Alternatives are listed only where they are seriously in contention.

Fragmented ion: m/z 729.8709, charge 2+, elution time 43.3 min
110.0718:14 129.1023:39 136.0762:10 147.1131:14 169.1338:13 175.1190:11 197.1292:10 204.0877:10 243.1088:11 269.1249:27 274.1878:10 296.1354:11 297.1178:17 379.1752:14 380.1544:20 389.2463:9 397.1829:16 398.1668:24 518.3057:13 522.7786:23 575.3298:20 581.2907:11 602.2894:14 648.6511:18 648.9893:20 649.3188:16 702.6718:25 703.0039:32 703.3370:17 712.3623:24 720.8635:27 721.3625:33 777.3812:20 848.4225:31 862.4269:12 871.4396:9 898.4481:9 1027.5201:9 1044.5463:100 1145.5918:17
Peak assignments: 147.1131 = y1 +K, 389.2463 = y3 +NK, 575.3298 = y4 +W, 777.3812 = y6 +SD, 848.4225 = y7 +A, 1044.5463 = y9 +PV, 522.7786 = y9^2+, 1145.5918 = y10 +T, 243.1088 = b3 +QGG, 129.1023 = y1-H2O, 1027.5201 = y9-NH3, 296.1354 = b4-H2O, 297.1178 = b4-NH3, 397.1829 = b5-H2O, 398.1668 = b5-NH3, 720.8635 = prec-H2O^2+, 721.3625 = prec-NH3^2+, 169.1338 = internal PV-CO, 197.1292 = internal PV
Candidate peptides: {"QGGATPVASDWNKK": 0.99}
Chemical formula: C63H99N19O21; Explained intensity: 57%; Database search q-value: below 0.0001; Stretches of unproven order: Q1-G3, P6-V7, S9-D10, N12-K13

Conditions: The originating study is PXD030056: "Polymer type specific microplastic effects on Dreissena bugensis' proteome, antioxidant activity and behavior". The sample was sourced from Dreissena rostriformis bugensis. Digestive gland lysed in urea/thiourea/CHAPS buffer, sonicated, reduced, alkylated and trypsin-digested in solution; nano-LC on PepMap C18 (50 cm) with 170 min gradient; Q Exactive HF-X data-dependent acquisition, top 15. Proteins were digested with trypsin. Spectra from Q Exactive HF-X.